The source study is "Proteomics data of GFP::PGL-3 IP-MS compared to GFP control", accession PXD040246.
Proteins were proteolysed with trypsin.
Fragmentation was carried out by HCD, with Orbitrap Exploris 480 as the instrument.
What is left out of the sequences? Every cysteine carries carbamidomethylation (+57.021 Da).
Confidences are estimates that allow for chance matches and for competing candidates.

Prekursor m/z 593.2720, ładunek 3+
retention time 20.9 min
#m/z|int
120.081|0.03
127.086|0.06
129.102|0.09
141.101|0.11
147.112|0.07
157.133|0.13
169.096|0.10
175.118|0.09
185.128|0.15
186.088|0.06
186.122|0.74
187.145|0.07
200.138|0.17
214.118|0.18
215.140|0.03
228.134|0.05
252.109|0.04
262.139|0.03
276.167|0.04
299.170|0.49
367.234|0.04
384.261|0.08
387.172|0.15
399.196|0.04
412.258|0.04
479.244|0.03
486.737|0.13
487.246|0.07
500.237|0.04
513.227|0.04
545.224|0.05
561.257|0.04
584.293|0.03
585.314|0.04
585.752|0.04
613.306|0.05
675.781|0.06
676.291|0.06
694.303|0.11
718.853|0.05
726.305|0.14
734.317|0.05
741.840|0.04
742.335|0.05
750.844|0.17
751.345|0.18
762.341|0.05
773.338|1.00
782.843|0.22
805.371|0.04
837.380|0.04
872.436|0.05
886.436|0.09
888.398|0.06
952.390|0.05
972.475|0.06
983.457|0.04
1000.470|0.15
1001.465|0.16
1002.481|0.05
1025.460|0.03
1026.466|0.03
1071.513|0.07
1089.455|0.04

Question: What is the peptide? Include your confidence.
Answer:
#1 NVLTNFHAM(ox)SM(ox)THDK (very high)

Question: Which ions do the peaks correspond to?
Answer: 186.122 a2 | 782.843 y13(2+) | 751.345 y13-64(2+) 13C | 214.118 b2 | 750.844 y13-64(2+) | 726.305 y12(2+) | 694.303 y12-64(2+) | 129.102 y1-18 | 147.112 y1 | 675.781 y11(2+) | 545.224 y9(2+) | 952.390 y8 | 734.317 y6 | 500.237 y4 | 399.196 y3 | 1089.455 y9 | 513.227 y9-64(2+) | 262.139 y2 | 1026.466 b9-18 | 120.081 immonium F

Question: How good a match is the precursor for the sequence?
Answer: Since the calculated m/z is 593.2714, the error works out to +1.0 ppm.

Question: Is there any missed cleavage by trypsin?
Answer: Missed cleavages: none.